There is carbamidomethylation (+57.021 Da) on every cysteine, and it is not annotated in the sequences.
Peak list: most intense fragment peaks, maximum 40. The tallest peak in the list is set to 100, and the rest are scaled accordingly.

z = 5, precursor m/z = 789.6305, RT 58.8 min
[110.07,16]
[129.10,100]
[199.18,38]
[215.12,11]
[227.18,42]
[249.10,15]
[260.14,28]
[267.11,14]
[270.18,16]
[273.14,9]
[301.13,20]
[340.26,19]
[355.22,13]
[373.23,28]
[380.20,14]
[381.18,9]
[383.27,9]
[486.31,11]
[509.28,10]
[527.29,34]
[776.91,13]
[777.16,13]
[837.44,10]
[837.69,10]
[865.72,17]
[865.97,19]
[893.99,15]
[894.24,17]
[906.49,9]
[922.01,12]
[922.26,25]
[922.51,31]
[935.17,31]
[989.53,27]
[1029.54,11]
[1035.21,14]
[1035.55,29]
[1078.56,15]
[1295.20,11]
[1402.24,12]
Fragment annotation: 527.29 -> y5; 1029.54 -> y9; 1402.24 -> y24²⁺; 935.17 -> y24³⁺; 989.53 -> y25³⁺; 1035.21 -> y26³⁺; 260.14 -> b2; 373.23 -> b3; 486.31 -> b4; 129.10 -> y1-H2O; 509.28 -> y5-H2O; 355.22 -> b3-H2O; 340.26 -> int LII; 380.20 -> int LEH; 381.18 -> int PGPE; 110.07 -> imm H; 1035.55 -> y26³⁺ M+1
Suggested sequence: MKLIILEHYSQASEWAAKYIRNRIIQFNPGPEK (prob. 0.90)
PTMs: none
Mass error: +5.8 ppm
Share of listed intensity explained: 51%
Neutral mass: 3943.116 Da

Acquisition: The sample was prepared from Homo sapiens. enzyme=trypsin. Fragmentation was done with HCD.